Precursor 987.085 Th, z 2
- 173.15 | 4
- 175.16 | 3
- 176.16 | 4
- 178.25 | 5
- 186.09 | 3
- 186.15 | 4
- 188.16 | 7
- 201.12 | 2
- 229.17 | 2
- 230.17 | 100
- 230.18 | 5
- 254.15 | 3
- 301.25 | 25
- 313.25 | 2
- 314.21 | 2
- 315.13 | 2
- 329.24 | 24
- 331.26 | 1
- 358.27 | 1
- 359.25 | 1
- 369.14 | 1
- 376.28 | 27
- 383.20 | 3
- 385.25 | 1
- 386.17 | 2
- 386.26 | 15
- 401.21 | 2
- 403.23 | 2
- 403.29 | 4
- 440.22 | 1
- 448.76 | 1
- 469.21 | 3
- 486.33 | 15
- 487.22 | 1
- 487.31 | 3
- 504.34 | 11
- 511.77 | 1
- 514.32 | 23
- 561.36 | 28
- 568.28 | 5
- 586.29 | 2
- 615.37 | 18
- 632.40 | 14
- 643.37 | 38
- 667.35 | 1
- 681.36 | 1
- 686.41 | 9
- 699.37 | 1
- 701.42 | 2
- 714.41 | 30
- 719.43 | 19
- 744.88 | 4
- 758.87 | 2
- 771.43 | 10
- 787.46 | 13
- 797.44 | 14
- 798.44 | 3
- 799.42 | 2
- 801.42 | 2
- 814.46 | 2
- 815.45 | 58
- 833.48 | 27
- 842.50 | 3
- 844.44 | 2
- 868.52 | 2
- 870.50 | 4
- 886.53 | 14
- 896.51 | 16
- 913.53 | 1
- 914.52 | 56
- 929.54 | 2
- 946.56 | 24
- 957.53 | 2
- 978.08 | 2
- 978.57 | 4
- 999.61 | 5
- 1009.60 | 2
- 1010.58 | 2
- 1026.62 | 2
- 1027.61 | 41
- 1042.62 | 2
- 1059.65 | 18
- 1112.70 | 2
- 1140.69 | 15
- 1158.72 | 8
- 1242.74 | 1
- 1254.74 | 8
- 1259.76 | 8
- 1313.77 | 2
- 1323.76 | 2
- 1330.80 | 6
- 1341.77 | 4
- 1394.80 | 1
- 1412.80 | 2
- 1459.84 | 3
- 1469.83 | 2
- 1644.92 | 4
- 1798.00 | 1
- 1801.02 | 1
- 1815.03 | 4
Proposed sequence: [TMT6plex]-VGQEATVIINSAGQK[TMT6plex] [high]
Formula: C80[13C]8H151N21[15N]2O27 | Monoisotopic mass: 1972.1359 Da | Intensity explained: 87% | Bond coverage: 14 of 14 | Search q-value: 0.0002 | Protein match: Efflux transporter, RND family, MFP subunit (Dhaf_4521, B8FWM4) | Residues: 240-254 | Species: Desulfitobacterium hafniense | Precursor neutral mass: 1972.155 Da | Stretches of unproven order: none
Peak assignments: {"internal GQ": 186.09, "internal TV": 201.12, "tag ion": 230.17, "a1": 301.25, "internal TVI": 314.21, "internal GQE": 315.13, "b1": 329.24, "a2": 358.27, "y1-NH3": 359.25, "y1": 376.28, "internal ATVI": 385.25, "internal GQEA": 386.17, "b2": 386.26, "internal EATV": 401.21, "a3": 486.33, "y2-NH3": 487.31, "y2": 504.34, "b3": 514.32, "y3": 561.36, "y4-NH3": 615.37, "y4": 632.40, "b4": 643.37, "a5": 686.41, "y5-H2O": 701.42, "b5": 714.41, "y5": 719.43, "a6": 787.46, "b6-H2O": 797.44, "y14-NH3 2+": 814.46, "b6": 815.45, "y6": 833.48, "a7": 886.53, "b7-H2O": 896.51, "b7": 914.52, "y7-NH3": 929.54, "y7": 946.56, "precursor-H2O 2+": 978.08, "precursor-NH3 2+": 978.57, "a8": 999.61, "b8-H2O": 1009.60, "b8-NH3": 1010.58, "b8": 1027.61, "y8-NH3": 1042.62, "y8": 1059.65, "a9": 1112.70, "b9": 1140.69, "y9": 1158.72, "y10-NH3": 1242.74, "b10": 1254.74, "y10": 1259.76, "y11-NH3": 1313.77, "b11-H2O": 1323.76, "y11": 1330.80, "b11": 1341.77, "b12-H2O": 1394.80, "b12": 1412.80, "y12": 1459.84, "b13": 1469.83, "y14": 1644.92}

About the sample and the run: The sample is from Desulfitobacterium hafniense DCB-2. Cell pellets sonicated, SDS-solubilised, FASP digestion with Lys-C/trypsin, TMT10plex labelling, pooled, OFF-Gel fractionation into 12 fractions; nano RP C18 LC on Orbitrap Fusion Lumos, top-speed DDA with HCD. Experimental condition: strain: DCB-2; material: cells; extract: OFF-Gel peptide fraction; fraction: 07. Protein digestion was performed with trypsin. Mass spectrometer: Orbitrap Fusion Lumos. Fragmentation method: HCD.